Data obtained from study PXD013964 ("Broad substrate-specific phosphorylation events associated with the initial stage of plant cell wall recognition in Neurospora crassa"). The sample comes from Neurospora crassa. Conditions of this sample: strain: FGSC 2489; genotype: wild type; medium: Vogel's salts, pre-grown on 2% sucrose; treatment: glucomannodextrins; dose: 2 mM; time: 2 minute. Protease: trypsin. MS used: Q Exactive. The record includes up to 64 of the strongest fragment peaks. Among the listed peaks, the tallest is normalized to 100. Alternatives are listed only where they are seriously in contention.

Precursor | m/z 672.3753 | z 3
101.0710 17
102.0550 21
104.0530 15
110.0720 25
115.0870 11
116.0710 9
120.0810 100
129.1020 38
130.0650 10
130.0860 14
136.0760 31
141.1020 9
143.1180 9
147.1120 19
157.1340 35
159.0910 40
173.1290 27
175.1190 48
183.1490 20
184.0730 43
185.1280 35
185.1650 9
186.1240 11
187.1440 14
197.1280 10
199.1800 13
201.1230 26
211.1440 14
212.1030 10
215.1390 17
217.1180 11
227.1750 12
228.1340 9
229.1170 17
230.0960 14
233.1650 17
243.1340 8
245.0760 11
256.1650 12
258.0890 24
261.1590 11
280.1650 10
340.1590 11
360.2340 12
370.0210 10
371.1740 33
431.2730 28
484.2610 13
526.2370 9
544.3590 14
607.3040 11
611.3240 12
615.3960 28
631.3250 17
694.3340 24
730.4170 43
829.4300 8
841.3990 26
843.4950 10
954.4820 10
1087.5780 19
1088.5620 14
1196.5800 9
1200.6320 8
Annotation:
imm F	120.0810
y1	175.1190
y7	730.4170
a2	157.1340
b2	185.1280
int(PC[Carbamidomethyl]L)	371.1740
y4	431.2730
y6	615.3960
imm E	102.0550
y10	1087.5780
int(PC[Carbamidomethyl]LIF)	631.3250
y5	544.3590
int(PC[Carbamidomethyl]LI)	484.2610
int(AIA)	256.1650
y3	360.2340
y8	843.4950
Interpretation: LAPC[Carbamidomethyl]LIFIDEIDAIAGKR
Estimated confidence: 0.99
Modifications: carbamidomethylation on C4 | Calculated monoisotopic mass: 2014.0921 Da | Precursor error: +5.9 ppm | Matched intensity: 38% | Cleavages seen: 9 of 17 | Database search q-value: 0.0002 | From protein: Peroxisomal ATPase PEX1 (NCU01809, Q1K540) | Residues: 314-331